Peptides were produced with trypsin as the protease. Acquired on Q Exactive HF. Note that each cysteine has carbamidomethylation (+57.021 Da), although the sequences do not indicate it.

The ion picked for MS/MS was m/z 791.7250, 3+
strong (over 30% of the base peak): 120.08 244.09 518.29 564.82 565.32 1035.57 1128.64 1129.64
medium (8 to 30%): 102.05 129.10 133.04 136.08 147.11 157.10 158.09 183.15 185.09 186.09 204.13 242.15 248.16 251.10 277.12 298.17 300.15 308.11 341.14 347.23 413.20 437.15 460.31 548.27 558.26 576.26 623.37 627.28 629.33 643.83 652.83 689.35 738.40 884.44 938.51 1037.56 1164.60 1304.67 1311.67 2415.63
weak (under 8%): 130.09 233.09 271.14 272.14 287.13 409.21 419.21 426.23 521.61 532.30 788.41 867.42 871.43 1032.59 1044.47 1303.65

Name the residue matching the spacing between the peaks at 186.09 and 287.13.
They sit 101.04 apart, and that matches threonine (T) (residue mass 101.05).

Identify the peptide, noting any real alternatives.
#1 NATTQLTTACFEPSLDYIVTK, 0.99

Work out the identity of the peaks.
immonium E at 102.05, immonium F at 120.08, y1-H2O at 129.10, y1-NH3 at 130.09, immonium C(cam) at 133.04, immonium Y at 136.08, y1 at 147.11, int PS-CO at 157.10, a2 at 158.09, int PS at 185.09, b2 at 186.09, int QL at 242.15, y2 at 248.16, int FE at 277.12, b3 at 287.13, int PSL at 298.17, int CF at 308.11, y3 at 347.23, int PSLD at 413.20, int CFE at 437.15, y4 at 460.31, y9^2 at 518.29, int PSLDY at 576.26, y5 at 623.37, b6 at 629.33, int PSLDYI at 689.35, y6 at 738.40, b9-H2O at 884.44, y8 at 938.51, y9 at 1035.57, b10-H2O at 1044.47, y10 at 1164.60, y11 at 1311.67

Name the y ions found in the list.
y1, y2, y3, y4, y5, y6, y8, y9, y10 and y11.

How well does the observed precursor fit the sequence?
Expected m/z 791.7263; deviation -1.6 ppm.

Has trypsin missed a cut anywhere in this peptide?
Zero.

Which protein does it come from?
Carbamoyl phosphate synthase arginine-specific large chain (LOC116288266, A0A6P8H606, Actinia tenebrosa), residues 245 to 265.